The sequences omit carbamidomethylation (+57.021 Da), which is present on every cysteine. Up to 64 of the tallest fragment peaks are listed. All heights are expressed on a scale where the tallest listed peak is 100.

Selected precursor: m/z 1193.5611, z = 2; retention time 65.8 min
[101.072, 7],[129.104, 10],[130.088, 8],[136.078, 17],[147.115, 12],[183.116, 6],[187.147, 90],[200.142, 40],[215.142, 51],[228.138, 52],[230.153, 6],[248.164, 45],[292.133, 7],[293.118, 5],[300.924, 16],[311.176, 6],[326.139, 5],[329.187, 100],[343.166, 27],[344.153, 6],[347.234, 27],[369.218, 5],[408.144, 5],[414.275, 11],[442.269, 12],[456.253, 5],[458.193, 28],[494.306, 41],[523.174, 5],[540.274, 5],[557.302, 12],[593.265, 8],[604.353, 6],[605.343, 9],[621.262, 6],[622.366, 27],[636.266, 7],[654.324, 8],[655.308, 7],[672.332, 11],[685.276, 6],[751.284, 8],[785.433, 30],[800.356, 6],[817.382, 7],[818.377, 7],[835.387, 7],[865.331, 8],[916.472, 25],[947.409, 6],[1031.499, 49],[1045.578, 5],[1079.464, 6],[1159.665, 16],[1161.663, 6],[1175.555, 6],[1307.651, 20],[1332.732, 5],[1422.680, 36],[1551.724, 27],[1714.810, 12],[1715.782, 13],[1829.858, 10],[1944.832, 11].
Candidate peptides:
1) TINLDDYEDLYDMYQFVTK, 99%
Molecular formula: C108H156N22O37S | Precursor mass error: +14.8 ppm | Intensity explained: 86% | Bond coverage: 16 of 18 | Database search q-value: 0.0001 | Protein match: DUF1128 domain-containing protein (CNY62_08725, A0A1D2LEA2) | Neutral mass: 2385.108 Da
Annotated peaks: y1+ at 147.115 | y2+ at 248.164 | y3+ at 347.234 | y4+ at 494.306 | y5+ at 622.366 | y6+ at 785.433 | y7+ at 916.472 | y8+ at 1031.499 | y10+ at 1307.651 | y10++ at 654.324 | y11+ at 1422.680 | y12+ at 1551.724 | y13+ at 1714.810 | y15+ at 1944.832 | b2+ at 215.142 | b3+ at 329.187 | b4+ at 442.269 | b5+ at 557.302 | b6+ at 672.332 | b7+ at 835.387 | b9+ at 1079.464 | y1-H2O+ at 129.104 | y1-NH3+ at 130.088 | y2-H2O+ at 230.153 | y5-H2O+ at 604.353 | y5-NH3+ at 605.343 | b3-H2O+ at 311.176 | b5-NH3+ at 540.274 | b6-NH3+ at 655.308 | b7-H2O+ at 817.382 | b7-NH3+ at 818.377 | b8-NH3+ at 947.409 | a2+ at 187.147 | a4+ at 414.275 | int IN-CO at 200.142 | int IN at 228.138 | int YQ at 292.133 | int YE at 293.118 | int NLD at 343.166 | int DYE at 408.144 | int INLD at 456.253 | int NLDD at 458.193 | int DDYE at 523.174 | Q immonium at 101.072 | Y immonium at 136.078

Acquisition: Recorded for this sample: material: bacterial cells; medium: meat simulation medium; time: exponential growth phase. The digest was prepared with trypsin. MS instrument: Q Exactive HF-X | fragmentation: HCD.